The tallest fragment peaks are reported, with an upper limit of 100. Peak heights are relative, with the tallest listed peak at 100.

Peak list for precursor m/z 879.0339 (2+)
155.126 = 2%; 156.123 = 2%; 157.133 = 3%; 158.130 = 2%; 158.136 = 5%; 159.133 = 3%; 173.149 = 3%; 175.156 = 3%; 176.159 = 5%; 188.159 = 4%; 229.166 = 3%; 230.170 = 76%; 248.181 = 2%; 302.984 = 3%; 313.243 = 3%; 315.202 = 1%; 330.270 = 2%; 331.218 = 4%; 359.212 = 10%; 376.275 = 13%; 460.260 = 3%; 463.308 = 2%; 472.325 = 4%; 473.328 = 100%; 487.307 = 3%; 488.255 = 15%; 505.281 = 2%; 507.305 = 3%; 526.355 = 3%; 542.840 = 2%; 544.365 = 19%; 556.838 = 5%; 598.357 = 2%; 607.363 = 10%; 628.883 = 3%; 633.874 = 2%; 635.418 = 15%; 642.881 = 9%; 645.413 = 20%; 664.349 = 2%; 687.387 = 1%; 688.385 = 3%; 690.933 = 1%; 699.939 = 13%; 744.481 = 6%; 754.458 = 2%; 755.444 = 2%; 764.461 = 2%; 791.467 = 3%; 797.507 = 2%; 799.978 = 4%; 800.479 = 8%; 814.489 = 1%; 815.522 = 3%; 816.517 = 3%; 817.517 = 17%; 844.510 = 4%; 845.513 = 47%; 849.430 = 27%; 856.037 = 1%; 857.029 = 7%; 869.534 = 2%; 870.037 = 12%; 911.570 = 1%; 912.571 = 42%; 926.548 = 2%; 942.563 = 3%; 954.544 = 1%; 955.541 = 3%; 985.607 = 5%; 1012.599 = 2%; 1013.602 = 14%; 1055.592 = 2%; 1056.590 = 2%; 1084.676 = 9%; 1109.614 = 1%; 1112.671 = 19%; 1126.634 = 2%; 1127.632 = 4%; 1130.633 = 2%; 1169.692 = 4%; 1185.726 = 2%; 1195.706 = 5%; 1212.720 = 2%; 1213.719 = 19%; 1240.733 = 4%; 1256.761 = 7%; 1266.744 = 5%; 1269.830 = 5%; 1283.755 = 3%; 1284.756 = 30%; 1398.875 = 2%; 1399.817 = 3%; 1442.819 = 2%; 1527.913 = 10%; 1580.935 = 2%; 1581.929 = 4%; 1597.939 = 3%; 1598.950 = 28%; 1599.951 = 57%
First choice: (+229.16)-EEK(+229.16)PAVTAPK(+229.16)
Match probability: 99%
Modifications: a TMT 6/10/11-plex tag on the N-terminus, a TMT 6/10/11-plex tag on K3 and a TMT 6/10/11-plex tag on K10
Mass error: -9.7 ppm
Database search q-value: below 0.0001
Taxon: Equus caballus
Precursor neutral mass: 1756.053 Da
Residues whose order the peaks leave open: none
What each peak is: cleaved tag (230.170) | a1 (331.218) | b1 (359.212) | y1 (376.275) | a2 (460.260) | y2 (473.328) | internal EK(+229.16) (487.307) | b2 (488.255) | b5++ (507.305) | y3-H2O (526.355) | y3 (544.365) | b6++ (556.838) | b7-H2O++ (598.357) | b7++ (607.363) | b8-H2O++ (633.874) | y8++ (635.418) | b8++ (642.881) | y4 (645.413) | y9-H2O++ (690.933) | y9++ (699.939) | y5 (744.481) | y6-H2O (797.507) | y6 (815.522) | a3 (817.517) | b3 (845.513) | precursor-H2O++ (870.037) | y7 (912.571) | b4 (942.563) | a5 (985.607) | b5 (1013.602) | a6 (1084.676) | b6 (1112.671) | a7 (1185.726) | b7-H2O (1195.706) | b7 (1213.719) | a8 (1256.761) | b8-H2O (1266.744) | y8 (1269.830) | b8 (1284.756) | y9 (1398.875)

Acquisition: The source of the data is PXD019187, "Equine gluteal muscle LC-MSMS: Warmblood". The sample material stems from Equus caballus. Recorded for this sample: strain: Warmblood; material: gluteus medius muscle; mixed groups: myofibrillar myopathy and control horses in one TMT10 set; extract: RIPA buffer protein extract, tryptic peptides. Proteolysis: trypsin. MS/MS acquired on Q Exactive HF.